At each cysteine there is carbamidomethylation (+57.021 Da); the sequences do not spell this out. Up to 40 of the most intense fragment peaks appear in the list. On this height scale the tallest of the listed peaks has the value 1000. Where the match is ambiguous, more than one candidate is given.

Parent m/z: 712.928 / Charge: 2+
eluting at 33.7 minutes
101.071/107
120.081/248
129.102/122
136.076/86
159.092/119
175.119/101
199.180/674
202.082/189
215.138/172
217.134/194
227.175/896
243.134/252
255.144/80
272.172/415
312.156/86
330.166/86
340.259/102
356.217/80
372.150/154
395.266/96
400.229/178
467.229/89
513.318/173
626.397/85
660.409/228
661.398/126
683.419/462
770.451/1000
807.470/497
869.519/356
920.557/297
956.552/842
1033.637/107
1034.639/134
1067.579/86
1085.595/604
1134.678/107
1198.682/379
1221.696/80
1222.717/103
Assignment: LLLESVSGLLQPR
Match probability: 0.99
PTMs: none
Formula: C64H113N17O19
Calculated monoisotopic mass: 1423.8399 Da
Matched intensity: 71%
From protein: Proline-, glutamic acid- and leucine-rich protein 1 (PELP1, Q8IZL8)
Precursor neutral mass: 1423.841 Da
Order not fixed by the main ion series: none
Peaks accounted for: {"101.071": "imm. Q", "175.119": "y1", "199.180": "a2", "215.138": "int(LE-CO)", "227.175": "b2", "243.134": "int(LE)", "255.144": "y2-NH3", "272.172": "y2", "312.156": "int(LES-H2O)", "330.166": "int(LES)", "340.259": "b3", "356.217": "int(LLE)", "400.229": "y3", "513.318": "y4", "626.397": "y5", "683.419": "y6", "770.451": "y7", "869.519": "y8", "956.552": "y9", "1067.579": "y10-H2O", "1085.595": "y10", "1198.682": "y11"}

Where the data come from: The sample was obtained from Homo sapiens. Sample conditions: run type: fraction series; strain: Hep3B; material: cells; health: hepatocellular carcinoma; method: Q Exactive, data-dependent LC-MS/MS; fraction: fraction 21. Ion dissociation was performed by HCD.